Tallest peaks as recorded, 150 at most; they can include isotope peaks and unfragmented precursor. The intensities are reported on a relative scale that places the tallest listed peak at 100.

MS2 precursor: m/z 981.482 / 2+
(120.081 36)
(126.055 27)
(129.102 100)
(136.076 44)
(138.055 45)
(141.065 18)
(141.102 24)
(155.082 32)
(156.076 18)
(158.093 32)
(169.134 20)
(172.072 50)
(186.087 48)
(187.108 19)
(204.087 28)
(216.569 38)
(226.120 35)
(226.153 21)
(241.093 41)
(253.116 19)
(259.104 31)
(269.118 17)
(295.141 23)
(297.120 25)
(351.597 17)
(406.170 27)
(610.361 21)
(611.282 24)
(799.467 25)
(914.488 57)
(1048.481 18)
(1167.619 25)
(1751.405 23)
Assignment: GNSVSIKIDPGVGGNEANAY [90%]
Theoretical neutral mass: 1960.9490 Da; Bond coverage: 6 of 19; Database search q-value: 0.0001
Explained peaks: b9 = 914.49, b2 = 172.07, immonium Y = 136.08, b3-H2O = 241.09, b3 = 259.10, b12 = 1167.62, b8 = 799.47, y2 = 253.12, y11 = 1048.48

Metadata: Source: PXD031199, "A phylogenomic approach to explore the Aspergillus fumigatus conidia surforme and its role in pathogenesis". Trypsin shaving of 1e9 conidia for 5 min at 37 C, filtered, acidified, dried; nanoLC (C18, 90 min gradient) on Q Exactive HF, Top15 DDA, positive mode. Proteins were subjected to digestion with trypsin. The experiment used Q Exactive HF as its mass spectrometer.